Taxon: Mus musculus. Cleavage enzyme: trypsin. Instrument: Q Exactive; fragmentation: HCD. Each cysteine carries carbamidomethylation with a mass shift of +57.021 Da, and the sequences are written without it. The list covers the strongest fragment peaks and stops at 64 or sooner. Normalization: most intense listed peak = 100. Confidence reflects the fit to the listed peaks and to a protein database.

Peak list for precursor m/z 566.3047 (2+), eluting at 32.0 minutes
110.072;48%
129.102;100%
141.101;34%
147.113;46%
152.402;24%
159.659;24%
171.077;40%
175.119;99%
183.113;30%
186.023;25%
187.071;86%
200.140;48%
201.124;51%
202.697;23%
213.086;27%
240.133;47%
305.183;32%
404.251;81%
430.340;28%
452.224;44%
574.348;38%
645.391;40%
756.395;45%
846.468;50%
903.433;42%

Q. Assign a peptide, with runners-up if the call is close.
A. EGVSNAAVVSAK 0.99

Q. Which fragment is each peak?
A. y(1)-H2O 129.10, y(1) 147.11, b(2) 187.07, y(2)-H2O 200.14, y(2)-NH3 201.12, y(3) 305.18, y(4) 404.25, y(7) 645.39, y(9) 846.47

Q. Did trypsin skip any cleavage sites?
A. Missed sites: 0.

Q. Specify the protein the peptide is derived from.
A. Ectoderm-neural cortex protein 1 (Enc1, O35709), residues 432 to 443.

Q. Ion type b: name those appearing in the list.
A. b2.

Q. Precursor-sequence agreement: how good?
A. Referenced to the computed m/z of 566.3039, the error is +1.5 ppm.